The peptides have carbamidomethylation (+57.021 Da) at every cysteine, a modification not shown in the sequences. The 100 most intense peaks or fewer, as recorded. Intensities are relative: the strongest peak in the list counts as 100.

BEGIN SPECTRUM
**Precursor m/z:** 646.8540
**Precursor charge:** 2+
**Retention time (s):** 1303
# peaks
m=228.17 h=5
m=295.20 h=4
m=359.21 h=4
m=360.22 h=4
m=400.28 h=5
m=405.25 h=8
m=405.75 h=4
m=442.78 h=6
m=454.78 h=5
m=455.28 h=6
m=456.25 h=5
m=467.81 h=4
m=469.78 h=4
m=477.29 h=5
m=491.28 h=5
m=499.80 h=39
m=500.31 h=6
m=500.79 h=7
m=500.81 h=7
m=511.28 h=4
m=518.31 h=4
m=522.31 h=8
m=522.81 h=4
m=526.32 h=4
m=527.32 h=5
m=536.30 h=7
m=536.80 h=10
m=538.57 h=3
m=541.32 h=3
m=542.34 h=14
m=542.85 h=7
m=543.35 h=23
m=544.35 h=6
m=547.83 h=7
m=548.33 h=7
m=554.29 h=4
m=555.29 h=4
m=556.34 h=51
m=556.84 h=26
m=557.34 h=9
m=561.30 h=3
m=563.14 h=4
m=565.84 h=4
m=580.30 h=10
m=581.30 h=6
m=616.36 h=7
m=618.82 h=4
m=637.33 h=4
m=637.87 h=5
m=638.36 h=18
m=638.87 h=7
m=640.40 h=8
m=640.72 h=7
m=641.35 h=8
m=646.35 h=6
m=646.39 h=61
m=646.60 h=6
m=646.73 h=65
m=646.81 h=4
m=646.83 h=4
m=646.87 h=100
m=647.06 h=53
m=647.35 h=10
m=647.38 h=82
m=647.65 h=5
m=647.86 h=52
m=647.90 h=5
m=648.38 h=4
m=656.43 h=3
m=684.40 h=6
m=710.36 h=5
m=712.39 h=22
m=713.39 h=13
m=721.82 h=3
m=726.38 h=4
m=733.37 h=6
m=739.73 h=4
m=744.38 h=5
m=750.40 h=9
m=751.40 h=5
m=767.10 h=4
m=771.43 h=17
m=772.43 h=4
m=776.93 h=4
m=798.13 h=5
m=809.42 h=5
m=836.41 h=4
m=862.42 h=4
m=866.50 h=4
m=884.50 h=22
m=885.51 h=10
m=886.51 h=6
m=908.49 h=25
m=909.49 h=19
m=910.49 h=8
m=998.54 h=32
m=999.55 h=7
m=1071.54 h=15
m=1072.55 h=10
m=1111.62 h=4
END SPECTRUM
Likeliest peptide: KKTGQPMINLY (confidence 99%)
Modified residues: none
Elemental formula: C58H97N15O16S
Matched intensity: 22%
Bonds covered: 6 of 10
Taxon: Homo sapiens
Order taken from the database: K1-Q5
Matched peaks: 295.20 is y2; 499.80 is b9^2; 522.31 is y4; 526.32 is b5-NH3; 543.35 is b5; 544.35 is b5 isotope; 556.34 is b10^2; 637.87 is p-H2O^2; 640.40 is b6; 733.37 is y6-NH3; 750.40 is y6; 751.40 is y6 isotope; 771.43 is b7; 772.43 is b7 isotope; 866.50 is b8-H2O; 884.50 is b8; 885.51 is b8 isotope; 998.54 is b9; 999.55 is b9 isotope; 1111.62 is b10

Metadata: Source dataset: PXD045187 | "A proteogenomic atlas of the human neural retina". Origin (species): Homo sapiens. Sample details: material: neural retina; clinical group: healthy (no visual impairment). Enzyme used for proteolysis: chymotrypsin. Data were collected on timsTOF Pro 2. Fragment m/z values are accurate only to about 0.5.